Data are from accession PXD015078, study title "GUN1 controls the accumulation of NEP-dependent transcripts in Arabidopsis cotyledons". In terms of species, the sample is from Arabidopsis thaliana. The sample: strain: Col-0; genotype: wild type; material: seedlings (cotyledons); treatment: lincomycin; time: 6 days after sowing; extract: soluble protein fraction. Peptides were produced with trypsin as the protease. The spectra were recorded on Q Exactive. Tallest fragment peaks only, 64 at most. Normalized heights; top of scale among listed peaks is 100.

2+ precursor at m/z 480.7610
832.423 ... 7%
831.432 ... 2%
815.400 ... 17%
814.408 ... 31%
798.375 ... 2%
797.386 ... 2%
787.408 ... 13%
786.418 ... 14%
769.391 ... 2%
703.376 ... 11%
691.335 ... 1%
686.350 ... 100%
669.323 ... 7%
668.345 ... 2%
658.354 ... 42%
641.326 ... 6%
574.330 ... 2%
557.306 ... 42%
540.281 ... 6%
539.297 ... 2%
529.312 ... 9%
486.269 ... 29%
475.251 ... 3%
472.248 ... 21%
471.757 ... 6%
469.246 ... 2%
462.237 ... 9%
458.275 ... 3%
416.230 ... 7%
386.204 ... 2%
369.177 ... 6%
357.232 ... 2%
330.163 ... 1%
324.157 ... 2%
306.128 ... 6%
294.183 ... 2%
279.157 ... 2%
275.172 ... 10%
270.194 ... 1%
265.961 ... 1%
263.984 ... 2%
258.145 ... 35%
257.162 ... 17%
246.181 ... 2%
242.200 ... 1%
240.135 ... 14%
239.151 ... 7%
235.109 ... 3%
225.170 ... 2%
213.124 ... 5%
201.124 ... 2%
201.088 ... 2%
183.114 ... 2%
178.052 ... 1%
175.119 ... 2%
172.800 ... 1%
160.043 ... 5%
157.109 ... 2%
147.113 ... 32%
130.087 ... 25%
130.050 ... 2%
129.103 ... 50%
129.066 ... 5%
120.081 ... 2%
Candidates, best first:
- RISEAEQK (confidence 99%)
Modified residues: none | Chemical formula: C39H69N13O15 | Calculated monoisotopic mass: 959.5036 Da | Explained intensity: 77% | Bonds covered: 5 of 7 | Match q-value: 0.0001 | Neutral mass: 959.507 Da
Fragment ions: 129.103 y1-H2O, 130.087 y1-NH3, 147.113 y1, 183.114 internal IS-H2O, 201.088 internal EA, 201.124 internal IS, 242.200 a2, 257.162 y2-H2O, 258.145 y2-NH3, 270.194 b2, 275.172 y2, 279.157 b5++, 386.204 y3-H2O, 458.275 a4, 469.246 b4-NH3, 471.757 precursor-H2O++, 472.248 precursor-NH3++, 475.251 y4, 486.269 b4, 529.312 a5, 539.297 b5-H2O, 540.281 b5-NH3, 557.306 b5, 658.354 a6, 668.345 b6-H2O, 669.323 b6-NH3, 686.350 b6, 691.335 y6, 786.418 a7, 797.386 b7-NH3, 814.408 b7